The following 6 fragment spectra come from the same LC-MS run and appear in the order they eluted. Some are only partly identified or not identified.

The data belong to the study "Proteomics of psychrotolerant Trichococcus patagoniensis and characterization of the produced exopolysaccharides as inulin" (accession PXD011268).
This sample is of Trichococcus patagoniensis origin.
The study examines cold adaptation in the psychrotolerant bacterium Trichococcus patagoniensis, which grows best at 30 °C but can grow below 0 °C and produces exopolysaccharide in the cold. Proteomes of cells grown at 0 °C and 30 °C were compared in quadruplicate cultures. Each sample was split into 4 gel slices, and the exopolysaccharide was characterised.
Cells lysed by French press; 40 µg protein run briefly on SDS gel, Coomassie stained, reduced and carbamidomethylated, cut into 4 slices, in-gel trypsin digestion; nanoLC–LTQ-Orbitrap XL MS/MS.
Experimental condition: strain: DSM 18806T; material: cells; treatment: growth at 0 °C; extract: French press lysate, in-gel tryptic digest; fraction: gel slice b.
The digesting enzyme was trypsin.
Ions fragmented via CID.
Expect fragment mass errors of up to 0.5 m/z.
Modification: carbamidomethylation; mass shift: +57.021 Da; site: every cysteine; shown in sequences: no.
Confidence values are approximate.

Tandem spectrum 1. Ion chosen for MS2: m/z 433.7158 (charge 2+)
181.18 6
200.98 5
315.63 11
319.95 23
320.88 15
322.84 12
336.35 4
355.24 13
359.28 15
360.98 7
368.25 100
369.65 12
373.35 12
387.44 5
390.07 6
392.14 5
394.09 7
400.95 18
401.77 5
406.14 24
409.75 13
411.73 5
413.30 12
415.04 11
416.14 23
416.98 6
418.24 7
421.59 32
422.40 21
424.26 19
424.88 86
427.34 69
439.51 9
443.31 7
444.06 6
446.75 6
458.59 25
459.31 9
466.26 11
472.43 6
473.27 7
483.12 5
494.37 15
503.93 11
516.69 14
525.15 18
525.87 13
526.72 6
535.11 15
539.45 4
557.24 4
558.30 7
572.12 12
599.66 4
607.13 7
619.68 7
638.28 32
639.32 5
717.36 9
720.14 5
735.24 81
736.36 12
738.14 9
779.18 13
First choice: MPGDRYK
How sure: toss-up, 50%
Precursor neutral mass: 865.417 Da
Explained peaks:
a2: 200.98
y6²⁺: 368.25
b4: 400.95
b4 isotope: 401.77
precursor-H2O²⁺: 424.88
y3: 466.26
b5: 557.24
y5: 638.28
y5 isotope: 639.32
b6: 720.14
y6: 735.24
y6 isotope: 736.36

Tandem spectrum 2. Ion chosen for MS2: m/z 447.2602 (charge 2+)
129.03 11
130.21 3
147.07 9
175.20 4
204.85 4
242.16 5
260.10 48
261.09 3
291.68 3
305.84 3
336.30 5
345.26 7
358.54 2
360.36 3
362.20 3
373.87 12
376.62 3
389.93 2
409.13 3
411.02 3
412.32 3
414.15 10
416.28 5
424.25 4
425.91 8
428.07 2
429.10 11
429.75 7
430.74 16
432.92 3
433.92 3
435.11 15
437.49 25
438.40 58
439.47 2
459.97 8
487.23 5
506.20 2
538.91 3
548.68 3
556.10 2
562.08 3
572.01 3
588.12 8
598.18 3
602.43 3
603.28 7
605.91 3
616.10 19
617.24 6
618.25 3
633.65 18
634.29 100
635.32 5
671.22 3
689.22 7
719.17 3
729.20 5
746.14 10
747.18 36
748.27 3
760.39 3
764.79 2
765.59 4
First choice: FGTKAELK
How sure: likely, 80%
Precursor neutral mass: 892.506 Da
Explained peaks:
y1-H2O: 129.03
y1: 147.07
b2: 204.85
y2: 260.10
b3: 305.84
y7²⁺ or b7²⁺: 373.87
precursor-H2O²⁺: 438.40
y4: 459.97
y5: 588.12
b6-H2O: 616.10
b6: 634.29
b6 isotope: 635.32
y6-H2O: 671.22
y6: 689.22
y7: 746.14
b7: 747.18
b7 isotope: 748.27

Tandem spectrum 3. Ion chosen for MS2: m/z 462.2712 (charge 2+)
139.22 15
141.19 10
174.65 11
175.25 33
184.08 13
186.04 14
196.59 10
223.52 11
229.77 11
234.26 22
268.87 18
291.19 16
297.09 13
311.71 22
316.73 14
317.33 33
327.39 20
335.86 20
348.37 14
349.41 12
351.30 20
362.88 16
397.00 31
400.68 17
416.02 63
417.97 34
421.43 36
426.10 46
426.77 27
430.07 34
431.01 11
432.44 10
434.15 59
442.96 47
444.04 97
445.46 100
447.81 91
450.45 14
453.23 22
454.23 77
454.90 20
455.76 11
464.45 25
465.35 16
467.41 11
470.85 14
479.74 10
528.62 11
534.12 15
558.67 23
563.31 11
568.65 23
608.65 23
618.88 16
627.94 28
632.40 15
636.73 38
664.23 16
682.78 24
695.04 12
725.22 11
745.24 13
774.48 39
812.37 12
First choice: no reliable match
Precursor neutral mass: 922.528 Da

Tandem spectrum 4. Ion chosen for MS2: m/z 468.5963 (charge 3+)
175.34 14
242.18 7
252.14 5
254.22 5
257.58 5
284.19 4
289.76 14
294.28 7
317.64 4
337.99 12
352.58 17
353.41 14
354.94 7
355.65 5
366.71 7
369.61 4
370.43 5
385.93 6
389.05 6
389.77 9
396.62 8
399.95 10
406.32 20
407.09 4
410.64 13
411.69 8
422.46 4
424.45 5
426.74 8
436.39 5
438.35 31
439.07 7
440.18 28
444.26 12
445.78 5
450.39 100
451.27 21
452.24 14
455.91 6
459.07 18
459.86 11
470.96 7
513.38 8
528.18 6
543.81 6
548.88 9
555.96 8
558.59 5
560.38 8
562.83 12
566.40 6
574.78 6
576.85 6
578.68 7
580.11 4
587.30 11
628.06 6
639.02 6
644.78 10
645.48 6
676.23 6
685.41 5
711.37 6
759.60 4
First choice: no peptide assigned
Precursor neutral mass: 1402.767 Da

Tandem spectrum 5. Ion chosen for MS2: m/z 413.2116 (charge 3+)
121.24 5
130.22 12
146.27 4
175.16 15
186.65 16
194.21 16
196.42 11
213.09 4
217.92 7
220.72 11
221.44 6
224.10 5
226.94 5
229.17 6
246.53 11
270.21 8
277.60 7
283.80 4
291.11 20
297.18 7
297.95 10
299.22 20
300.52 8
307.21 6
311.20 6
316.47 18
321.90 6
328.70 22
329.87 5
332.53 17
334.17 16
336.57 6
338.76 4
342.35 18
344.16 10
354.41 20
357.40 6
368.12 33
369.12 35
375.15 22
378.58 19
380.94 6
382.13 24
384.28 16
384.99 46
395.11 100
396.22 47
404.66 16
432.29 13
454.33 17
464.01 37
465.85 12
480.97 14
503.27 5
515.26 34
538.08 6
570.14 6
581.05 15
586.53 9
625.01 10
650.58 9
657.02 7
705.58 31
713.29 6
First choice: unknown
Precursor neutral mass: 1236.613 Da

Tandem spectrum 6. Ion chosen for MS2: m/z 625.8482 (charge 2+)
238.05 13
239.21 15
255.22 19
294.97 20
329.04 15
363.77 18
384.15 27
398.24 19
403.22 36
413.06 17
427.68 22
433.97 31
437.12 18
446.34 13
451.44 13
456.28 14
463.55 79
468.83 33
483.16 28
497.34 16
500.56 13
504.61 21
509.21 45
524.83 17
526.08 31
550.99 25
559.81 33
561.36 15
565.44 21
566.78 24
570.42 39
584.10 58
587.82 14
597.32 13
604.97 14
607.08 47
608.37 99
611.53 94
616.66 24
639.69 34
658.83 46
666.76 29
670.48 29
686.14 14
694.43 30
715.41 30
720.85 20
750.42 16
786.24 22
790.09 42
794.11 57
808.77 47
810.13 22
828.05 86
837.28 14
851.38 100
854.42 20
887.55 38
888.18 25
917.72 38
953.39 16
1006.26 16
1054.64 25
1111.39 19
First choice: unknown
Precursor neutral mass: 1249.682 Da